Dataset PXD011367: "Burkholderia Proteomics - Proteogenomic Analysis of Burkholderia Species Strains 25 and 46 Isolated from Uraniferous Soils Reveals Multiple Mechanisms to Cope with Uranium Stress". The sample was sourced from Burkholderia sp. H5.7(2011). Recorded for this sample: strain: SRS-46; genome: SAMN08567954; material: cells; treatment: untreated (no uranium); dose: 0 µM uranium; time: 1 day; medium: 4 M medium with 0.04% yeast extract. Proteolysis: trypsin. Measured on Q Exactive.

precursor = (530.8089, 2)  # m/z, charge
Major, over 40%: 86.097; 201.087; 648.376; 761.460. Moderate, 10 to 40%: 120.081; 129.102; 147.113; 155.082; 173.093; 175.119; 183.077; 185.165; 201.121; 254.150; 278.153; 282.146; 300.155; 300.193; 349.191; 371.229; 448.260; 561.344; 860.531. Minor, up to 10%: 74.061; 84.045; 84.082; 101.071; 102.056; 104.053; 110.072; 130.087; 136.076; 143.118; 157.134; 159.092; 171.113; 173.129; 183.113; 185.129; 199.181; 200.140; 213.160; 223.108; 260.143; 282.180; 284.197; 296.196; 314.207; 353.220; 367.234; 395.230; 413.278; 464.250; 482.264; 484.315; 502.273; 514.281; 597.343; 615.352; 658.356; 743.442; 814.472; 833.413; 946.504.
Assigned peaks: 147.11 (y1), 278.15 (y2), 349.19 (y3), 448.26 (y4), 561.34 (y5), 648.38 (y6), 761.46 (y7), 860.53 (y8), 201.09 (b2), 300.16 (b3), 129.10 (y1-18), 130.09 (y1-17), 260.14 (y2-18), 743.44 (y7-18), 183.08 (b2-18), 282.15 (b3-18), 395.23 (b4-18), 482.26 (b5-18), 102.06 (a1), 173.09 (a2), 143.12 (internal AV-28), 171.11 (internal AV), 185.17 (internal VL-28), 213.16 (internal VL), 282.18 (internal VLS-18), 284.20 (internal AVL), 296.20 (internal LSL-18), 300.19 (internal VLS), 314.21 (internal LSL), 371.23 (internal AVLS), 413.28 (internal VLSL), 84.05 (E-18 immonium), 84.08 (K-17 immonium), 86.10 (L/I immonium), 104.05 (M immonium)
Best hit: EAVLSLVAMK, 99%
Error: +3.2 ppm
Matched intensity: 80%
Bonds covered: 8 of 9
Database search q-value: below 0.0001
Residues whose order the peaks leave open: E1-A2